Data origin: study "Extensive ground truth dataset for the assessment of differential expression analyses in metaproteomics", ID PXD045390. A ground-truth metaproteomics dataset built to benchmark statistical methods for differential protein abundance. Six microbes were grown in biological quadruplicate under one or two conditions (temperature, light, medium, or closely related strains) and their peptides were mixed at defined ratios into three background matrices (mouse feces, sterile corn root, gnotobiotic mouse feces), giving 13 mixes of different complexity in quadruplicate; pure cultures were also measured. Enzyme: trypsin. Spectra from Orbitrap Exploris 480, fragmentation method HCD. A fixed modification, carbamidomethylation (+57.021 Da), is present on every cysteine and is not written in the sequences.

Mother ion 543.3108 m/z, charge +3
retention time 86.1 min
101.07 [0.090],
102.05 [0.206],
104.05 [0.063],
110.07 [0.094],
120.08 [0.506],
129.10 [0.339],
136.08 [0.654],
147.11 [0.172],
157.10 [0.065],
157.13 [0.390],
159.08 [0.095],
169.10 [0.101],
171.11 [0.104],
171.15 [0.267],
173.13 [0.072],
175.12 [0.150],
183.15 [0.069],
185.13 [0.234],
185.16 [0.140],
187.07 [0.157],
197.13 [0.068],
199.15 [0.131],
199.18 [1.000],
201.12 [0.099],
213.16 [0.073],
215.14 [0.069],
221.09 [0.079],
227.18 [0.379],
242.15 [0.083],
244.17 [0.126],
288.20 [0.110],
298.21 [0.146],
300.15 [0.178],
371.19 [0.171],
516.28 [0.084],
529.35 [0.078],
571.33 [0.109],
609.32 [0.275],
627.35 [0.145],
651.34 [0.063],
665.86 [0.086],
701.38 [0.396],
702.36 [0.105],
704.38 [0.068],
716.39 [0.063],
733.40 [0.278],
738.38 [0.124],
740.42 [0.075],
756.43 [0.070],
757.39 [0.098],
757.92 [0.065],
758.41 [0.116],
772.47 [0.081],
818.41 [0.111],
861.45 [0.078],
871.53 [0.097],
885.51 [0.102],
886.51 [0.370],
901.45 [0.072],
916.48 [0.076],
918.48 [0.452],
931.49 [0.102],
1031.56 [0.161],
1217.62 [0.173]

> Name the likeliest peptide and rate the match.
LIAIGEIGQGEFRPK [firm]

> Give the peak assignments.
Q immonium	101.07
E immonium	102.05
F immonium	120.08
y1-H2O	129.10
y1	147.11
int(IA-CO)	157.13
int(GE-CO)	159.08
int(IG)	171.11
int(IA)	185.13
int(GE)	187.07
a2	199.18
b2	227.18
int(AIG)	242.15
y2	244.17
b3	298.21
int(IGE)	300.15
int(AIGE)	371.19
y9++	516.28
y11++	609.32
y12++	665.86
y13++	701.38
y6	733.40
y14++	757.92
y7	861.45
y8-NH3	901.45
y8	918.48
y9	1031.56
y11	1217.62

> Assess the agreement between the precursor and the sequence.
The m/z calculates to 543.3104, so the error is +0.8 ppm.

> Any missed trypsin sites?
No.

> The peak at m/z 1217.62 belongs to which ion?
m/z 1217.62 is due to y11, that is, the last 11 residues (GEIGQGEFRPK), charge 1+.